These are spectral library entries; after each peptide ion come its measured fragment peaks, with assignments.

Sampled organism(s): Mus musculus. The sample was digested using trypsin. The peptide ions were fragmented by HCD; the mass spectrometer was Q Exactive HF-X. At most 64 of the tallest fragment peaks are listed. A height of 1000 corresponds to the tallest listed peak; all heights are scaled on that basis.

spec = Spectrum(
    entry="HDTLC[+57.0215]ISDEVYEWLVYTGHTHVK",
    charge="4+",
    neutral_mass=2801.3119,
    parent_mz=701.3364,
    masses=[101.072, 102.055, 110.072, 116.017, 120.081, 129.103, 133.043, 136.076, 159.092, 175.120, 183.150, 185.165, 201.125, 203.067, 213.161, 233.166, 245.076, 253.095, 293.116, 300.172, 303.917, 314.132, 324.146, 332.111, 383.243, 414.193, 449.213, 467.226, 479.198, 529.297, 536.246, 543.326, 627.255, 668.854, 669.349, 670.859, 678.370, 693.346, 704.442, 735.387, 740.340, 741.355, 765.909, 766.401, 774.391, 779.421, 816.911, 827.378, 838.919, 865.446, 866.447, 875.461, 902.948, 922.487, 942.483, 988.495, 1032.007, 1041.543, 1042.564, 1071.441, 1079.524, 1142.552, 1154.639, 1155.627],
    heights=[147, 347, 632, 151, 566, 395, 414, 806, 392, 165, 178, 255, 199, 201, 151, 234, 254, 143, 199, 150, 270, 306, 278, 238, 124, 178, 139, 461, 199, 127, 386, 126, 1000, 159, 232, 285, 257, 166, 337, 220, 307, 154, 185, 128, 190, 329, 474, 146, 158, 162, 316, 144, 128, 169, 810, 212, 183, 530, 222, 401, 304, 164, 241, 214],
    assignment=["", "immonium E", "immonium H", "", "", "y1-H2O", "immonium C(cam)", "immonium Y", "immonium W", "", "", "internal LV-CO", "internal IS", "internal SD", "internal LV", "", "internal DE", "b2", "internal YE", "internal WL", "", "b5++", "", "internal SDE", "y3", "b7++", "b4-H2O", "b4", "", "", "", "", "b5", "", "", "y11++", "y6", "", "", "y12++", "b6", "", "", "", "", "y7", "y13++", "b7", "", "", "y14++", "", "", "", "y8", "y16++", "y17++", "y9", "", "b9", "y18-H2O++", "", "y10", ""]
)
Estimated confidence: 0.99

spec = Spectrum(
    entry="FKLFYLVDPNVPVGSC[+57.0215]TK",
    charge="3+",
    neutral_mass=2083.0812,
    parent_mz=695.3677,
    masses=[110.072, 120.081, 129.102, 136.076, 147.044, 147.113, 159.092, 169.134, 173.129, 175.119, 185.165, 197.129, 201.123, 204.135, 212.103, 213.160, 276.170, 288.203, 303.911, 303.955, 311.172, 320.124, 327.130, 374.687, 417.249, 424.221, 426.197, 486.252, 533.261, 542.794, 543.298, 552.244, 630.657, 643.785, 651.311, 661.362, 662.995, 668.660, 668.996, 699.390, 719.410, 729.382, 730.357, 748.366, 751.378, 769.361, 773.445, 786.892, 812.469, 834.435, 836.418, 843.435, 847.430, 888.484, 889.471, 911.541, 920.393, 921.403, 928.449, 1001.566, 1026.566, 1088.604, 1189.643, 1237.672],
    heights=[269, 343, 285, 431, 40, 86, 62, 134, 117, 52, 77, 55, 122, 111, 169, 40, 49, 73, 53, 53, 66, 109, 48, 406, 43, 66, 50, 65, 40, 97, 107, 269, 86, 46, 159, 47, 57, 47, 558, 55, 41, 63, 52, 1000, 39, 39, 48, 113, 88, 101, 41, 130, 54, 129, 52, 93, 73, 76, 90, 50, 126, 54, 53, 103],
    assignment=["", "immonium F", "y1-H2O", "immonium Y", "", "y1", "", "internal VP-CO", "", "", "internal LV-CO", "internal VP", "", "", "internal PN", "internal LV", "b2", "", "", "", "internal PNV", "", "internal DPN", "y7++", "", "y8++", "internal VDPN", "", "", "", "", "y5", "", "", "y6", "", "", "", "", "b5", "", "", "y7-H2O", "y7", "", "", "", "", "b6", "", "", "", "y8", "", "", "b7", "", "", "", "", "b8", "", "", "b10"]
)
Estimated confidence: 0.99

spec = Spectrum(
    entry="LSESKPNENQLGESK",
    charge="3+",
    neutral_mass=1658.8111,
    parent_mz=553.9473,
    masses=[101.071, 102.055, 110.072, 129.103, 130.087, 136.076, 143.119, 147.113, 157.097, 173.129, 175.120, 201.123, 207.113, 215.802, 216.097, 216.135, 230.077, 234.145, 235.108, 251.103, 279.098, 303.929, 350.135, 382.706, 420.209, 466.249, 490.253, 515.269, 521.766, 530.276, 533.293, 542.259, 545.307, 545.769, 547.606, 547.935, 558.270, 573.797, 622.312, 650.852, 655.327, 665.834, 666.332, 690.850, 708.855, 715.376, 715.868, 720.408, 721.351, 721.853, 730.357, 743.414, 746.363, 764.863, 765.365, 772.900, 773.872, 777.877, 821.427, 830.448, 861.371, 931.494, 932.483, 1115.535],
    heights=[95, 100, 100, 1000, 122, 282, 90, 183, 74, 231, 139, 252, 136, 285, 79, 322, 98, 194, 71, 925, 352, 169, 123, 96, 148, 76, 75, 164, 91, 68, 107, 71, 214, 75, 103, 255, 79, 344, 82, 151, 233, 110, 130, 286, 82, 187, 102, 73, 125, 137, 194, 86, 158, 70, 113, 106, 645, 81, 98, 195, 89, 194, 98, 451],
    assignment=["immonium Q", "immonium E", "", "y1-H2O", "y1-NH3", "", "", "y1", "", "a2", "", "b2", "", "", "", "y2-H2O", "", "y2", "", "", "", "", "", "", "y4", "", "", "", "", "", "y5", "", "", "", "", "", "y10++", "", "", "", "", "y12++", "y12++ isotope", "", "", "", "", "", "y13-H2O++", "y13-H2O++ isotope", "y13++", "", "", "y14-H2O++", "y14-NH3++", "", "y14++", "", "", "", "", "", "", "y10"]
)
Estimated confidence: 0.99